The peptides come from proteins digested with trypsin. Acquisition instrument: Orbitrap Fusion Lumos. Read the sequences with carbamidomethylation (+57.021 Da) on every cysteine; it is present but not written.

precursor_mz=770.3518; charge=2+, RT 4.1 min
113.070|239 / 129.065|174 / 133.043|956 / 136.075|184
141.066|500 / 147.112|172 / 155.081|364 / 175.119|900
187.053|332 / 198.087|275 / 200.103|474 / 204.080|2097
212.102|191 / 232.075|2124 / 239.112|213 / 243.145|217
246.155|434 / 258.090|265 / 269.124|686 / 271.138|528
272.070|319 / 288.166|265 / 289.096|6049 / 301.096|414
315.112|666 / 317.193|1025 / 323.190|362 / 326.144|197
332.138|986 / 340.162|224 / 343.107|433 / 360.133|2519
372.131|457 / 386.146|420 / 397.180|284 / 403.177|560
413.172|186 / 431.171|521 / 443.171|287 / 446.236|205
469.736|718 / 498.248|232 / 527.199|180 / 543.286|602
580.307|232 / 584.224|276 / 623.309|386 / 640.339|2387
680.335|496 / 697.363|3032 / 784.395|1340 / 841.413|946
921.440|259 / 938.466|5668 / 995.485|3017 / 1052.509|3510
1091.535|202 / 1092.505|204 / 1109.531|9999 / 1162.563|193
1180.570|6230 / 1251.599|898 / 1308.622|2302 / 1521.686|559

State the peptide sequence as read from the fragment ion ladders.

Converting the precursor at m/z 770.3518 (2+) to neutral mass gives 1538.689 Da.

The y-ion series, read from the C-terminus, with a start of 19.018 (water plus a proton):
y1 175.119: +156.101 = R
y2 246.155: +71.036 = A
y3 317.193: +71.038 = A
y4 446.236: +129.043 = E
y5 543.286: +97.050 = P
y6 640.339: +97.053 = P
y7 697.363: +57.024 = G
y8 784.395: +87.032 = S
y9 841.413: +57.018 = G
y10 938.466: +97.053 = P
y11 995.485: +57.019 = G
y12 1052.509: +57.024 = G
y13 1109.531: +57.022 = G
y14 1180.570: +71.039 = A
y15 1251.599: +71.029 = A
y16 1308.622: +57.023 = G
MH+ minus the last y ion: 231.07 = a gap, perhaps A + C(+57.02)

With a proton (1.007) as the starting point, the b ladder from the N-terminus reads:
b2 232.075: +231.068 = a gap, perhaps A + C(+57.02)
b3 289.096: +57.021 = G
b4 360.133: +71.037 = A
b5 431.171: +71.038 = A

These singly charged ions give only part of the sequence: <231.068>GAAGGGPGSGPPEAAR.

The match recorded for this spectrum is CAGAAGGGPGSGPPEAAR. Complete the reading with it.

231.068: C[+57.0215]A, 231.068 by calculation
Whole peptide: calculated 1538.690 Da, measured 1538.689.

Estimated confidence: 99%
Fragment assignments:
175.119 → y(1)
246.155 → y(2)
317.193 → y(3)
446.236 → y(4)
543.286 → y(5)
640.339 → y(6)
697.363 → y(7)
784.395 → y(8)
841.413 → y(9)
938.466 → y(10)
469.736 → y(10)++
995.485 → y(11)
498.248 → y(11)++
1052.509 → y(12)
1109.531 → y(13)
1180.570 → y(14)
1251.599 → y(15)
1308.622 → y(16)
232.075 → b(2)
289.096 → b(3)
360.133 → b(4)
431.171 → b(5)
623.309 → y(6)-NH3
680.335 → y(7)-NH3
921.440 → y(10)-NH3
1092.505 → y(13)-NH3
1162.563 → y(14)-H2O
527.199 → b(7)-H2O
584.224 → b(8)-H2O
133.043 → a(1)
204.080 → a(2)
332.138 → a(4)
403.177 → a(5)
129.065 → AG internal
155.081 → GP internal
200.103 → AGA internal
212.102 → GGP internal
269.124 → GGGP internal
271.138 → AGAA internal